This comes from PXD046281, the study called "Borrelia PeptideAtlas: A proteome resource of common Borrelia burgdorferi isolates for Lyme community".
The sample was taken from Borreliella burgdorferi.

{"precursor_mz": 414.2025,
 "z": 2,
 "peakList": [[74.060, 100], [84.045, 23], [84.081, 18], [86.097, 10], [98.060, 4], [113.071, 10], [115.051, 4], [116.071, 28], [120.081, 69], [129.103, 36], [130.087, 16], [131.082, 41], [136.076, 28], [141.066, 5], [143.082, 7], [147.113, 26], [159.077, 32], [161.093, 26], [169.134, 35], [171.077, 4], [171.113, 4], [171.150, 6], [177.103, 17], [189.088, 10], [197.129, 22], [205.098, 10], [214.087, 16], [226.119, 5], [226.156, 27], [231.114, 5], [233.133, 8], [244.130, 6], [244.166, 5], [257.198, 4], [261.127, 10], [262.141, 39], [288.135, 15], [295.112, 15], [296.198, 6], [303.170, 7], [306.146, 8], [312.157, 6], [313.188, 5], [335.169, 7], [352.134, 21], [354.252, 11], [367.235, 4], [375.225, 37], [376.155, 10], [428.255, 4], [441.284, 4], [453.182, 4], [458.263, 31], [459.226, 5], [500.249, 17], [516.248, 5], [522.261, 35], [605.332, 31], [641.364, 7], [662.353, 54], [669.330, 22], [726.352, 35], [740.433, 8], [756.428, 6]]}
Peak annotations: 74.060 a1+, 120.081 imm. F, 662.353 y6-CH4SO+, 131.082 a2+, 262.141 y2+, 375.225 y3+, 129.103 y1-H2O+, 522.261 y4+, 726.352 y6+, 159.077 b2+, 458.263 y4-CH4SO+, 605.332 y5-CH4SO+, 147.113 y1+, 669.330 y5+, 352.134 internal GFM[Oxidation], 84.081 imm. K-NH3, 177.103 internal GF-CO, 130.087 y1-NH3+, 295.112 internal FM[Oxidation], 288.135 b3-H2O+, 86.097 imm. L/I, 376.155 internal M[Oxidation]LD, 261.127 internal M[Oxidation]L, 205.098 internal GF, 306.146 b3+, 233.133 internal M[Oxidation]L-CO, 335.169 y5++, 303.170 y5-CH4SO++, 244.130 y2-H2O+, 141.066 b2-H2O+, 453.182 b4+
Ranked matches:
- TGFM[Oxidation]LDK, 0.99
Elemental formula: C36H58N8O12S | Precursor mass error: +1.2 ppm | Share of listed intensity explained: 68% | Neutral mass: 826.390 Da